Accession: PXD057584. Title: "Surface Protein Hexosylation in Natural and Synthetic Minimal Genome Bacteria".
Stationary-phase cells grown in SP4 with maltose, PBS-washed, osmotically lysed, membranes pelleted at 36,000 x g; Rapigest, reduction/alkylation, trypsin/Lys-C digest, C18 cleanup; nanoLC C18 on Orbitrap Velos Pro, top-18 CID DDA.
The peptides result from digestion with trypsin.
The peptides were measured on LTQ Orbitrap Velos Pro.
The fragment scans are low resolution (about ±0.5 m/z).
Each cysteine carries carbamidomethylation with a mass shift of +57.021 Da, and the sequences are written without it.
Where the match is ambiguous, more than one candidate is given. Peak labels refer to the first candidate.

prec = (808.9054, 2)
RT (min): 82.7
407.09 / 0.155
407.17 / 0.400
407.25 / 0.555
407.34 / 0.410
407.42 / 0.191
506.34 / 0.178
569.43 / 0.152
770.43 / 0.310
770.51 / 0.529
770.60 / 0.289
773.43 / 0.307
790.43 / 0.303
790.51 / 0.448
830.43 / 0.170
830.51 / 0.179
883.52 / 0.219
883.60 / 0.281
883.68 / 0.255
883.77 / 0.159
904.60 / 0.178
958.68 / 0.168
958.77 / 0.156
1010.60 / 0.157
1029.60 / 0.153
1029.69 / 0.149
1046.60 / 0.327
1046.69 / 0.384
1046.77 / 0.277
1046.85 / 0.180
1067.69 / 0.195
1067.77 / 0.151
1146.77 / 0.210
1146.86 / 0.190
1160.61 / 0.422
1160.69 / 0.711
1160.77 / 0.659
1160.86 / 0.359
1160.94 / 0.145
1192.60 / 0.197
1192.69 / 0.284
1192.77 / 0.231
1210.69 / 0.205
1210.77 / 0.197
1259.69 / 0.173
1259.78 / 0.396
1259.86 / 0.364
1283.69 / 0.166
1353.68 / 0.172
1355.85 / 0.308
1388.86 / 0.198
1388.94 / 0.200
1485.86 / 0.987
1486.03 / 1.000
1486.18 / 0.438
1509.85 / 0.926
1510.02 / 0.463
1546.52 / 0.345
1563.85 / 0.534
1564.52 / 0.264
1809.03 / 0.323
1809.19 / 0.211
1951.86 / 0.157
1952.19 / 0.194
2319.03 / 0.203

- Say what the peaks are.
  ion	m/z
y3+ +PYK	407.25
y4+ +V	506.34
y6+ +YT	770.51
y7+ +L	883.60
y8+ +Y	1046.69
y9+ +N	1160.69
y10+ +V	1259.78
y11+ +E	1388.94
y12+ +P	1486.03
b8+	1010.60
b10+ +TV	1210.69
y8-NH3+	1029.60
b7-NH3+	830.51
b10-H2O+	1192.69

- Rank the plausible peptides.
  MPEVNYLYTVPYK, probability 99%

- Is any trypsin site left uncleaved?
  No missed sites.

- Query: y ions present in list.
  y3, y4, y6, y7, y8, y9, y10, y11 and y12.

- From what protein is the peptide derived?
  Acetate kinase (ackA, Q6MTX5, Mycoplasma mycoides), residues 150 to 162.

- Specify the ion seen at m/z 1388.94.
  The signal at m/z 1388.94 corresponds to y11+, namely the last 11 residues (EVNYLYTVPYK), charge 1+.